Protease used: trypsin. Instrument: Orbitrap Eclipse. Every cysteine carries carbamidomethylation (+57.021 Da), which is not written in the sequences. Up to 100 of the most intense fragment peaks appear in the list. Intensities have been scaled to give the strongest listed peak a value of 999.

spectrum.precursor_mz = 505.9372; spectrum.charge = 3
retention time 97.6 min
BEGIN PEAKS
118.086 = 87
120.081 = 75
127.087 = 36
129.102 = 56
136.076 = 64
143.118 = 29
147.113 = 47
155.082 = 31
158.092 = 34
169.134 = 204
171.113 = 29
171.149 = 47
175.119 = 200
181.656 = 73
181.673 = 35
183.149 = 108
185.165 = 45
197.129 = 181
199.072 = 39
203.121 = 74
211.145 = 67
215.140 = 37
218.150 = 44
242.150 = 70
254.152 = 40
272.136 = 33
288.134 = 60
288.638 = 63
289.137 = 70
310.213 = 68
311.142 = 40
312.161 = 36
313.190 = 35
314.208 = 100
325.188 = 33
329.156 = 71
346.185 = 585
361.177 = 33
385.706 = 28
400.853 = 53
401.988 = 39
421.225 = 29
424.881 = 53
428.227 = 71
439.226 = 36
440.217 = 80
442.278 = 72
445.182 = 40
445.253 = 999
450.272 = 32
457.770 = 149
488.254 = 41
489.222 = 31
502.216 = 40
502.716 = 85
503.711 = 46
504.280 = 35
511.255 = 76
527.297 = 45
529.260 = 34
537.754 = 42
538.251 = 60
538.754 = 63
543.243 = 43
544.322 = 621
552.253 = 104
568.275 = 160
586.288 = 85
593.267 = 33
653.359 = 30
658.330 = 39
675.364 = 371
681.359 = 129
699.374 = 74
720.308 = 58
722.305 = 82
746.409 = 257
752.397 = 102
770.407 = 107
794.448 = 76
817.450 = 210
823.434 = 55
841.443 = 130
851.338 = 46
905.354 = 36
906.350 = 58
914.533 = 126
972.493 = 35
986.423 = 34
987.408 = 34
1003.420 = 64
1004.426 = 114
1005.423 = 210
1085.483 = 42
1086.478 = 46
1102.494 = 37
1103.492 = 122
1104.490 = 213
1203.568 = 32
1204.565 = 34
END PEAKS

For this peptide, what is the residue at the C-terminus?
R, arginine.

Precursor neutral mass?
1514.790 Da, obtained as 3 × (m/z − 1.00728).

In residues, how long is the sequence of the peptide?
15 amino acid residues.

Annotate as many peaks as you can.
175.119 [y1 +R], 346.185 [y3 +GN], 445.253 [y4 +V], 544.322 [y5 +V], 675.364 [y6 +M], 746.409 [y7 +A], 817.450 [y8 +A], 529.260 [b5], 586.288 [b6 +G], 699.374 [b7 +I], 770.407 [b8 +A], 841.443 [b9 +A], 972.493 [b10 +M], 158.092 [y1-NH3], 272.136 [y2-NH3], 329.156 [y3-NH3], 428.227 [y4-NH3], 527.297 [y5-NH3], 658.330 [y6-NH3], 199.072 [b2-H2O], 312.161 [b3-H2O], 440.217 [b4-H2O], 511.255 [b5-H2O], 568.275 [b6-H2O], 681.359 [b7-H2O], 752.397 [b8-H2O], 823.434 [b9-H2O], 143.118 [int GI-CO], 171.113 [int GI], 242.150 [int LQ], 313.190 [int LQA]

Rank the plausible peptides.
ESLQAGIAAMVVGNR (prob. 99%)

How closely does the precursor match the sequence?
m/z (calc) = 505.9364; error = +1.5 ppm.

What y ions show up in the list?
y1, y3, y4, y5, y6, y7 and y8.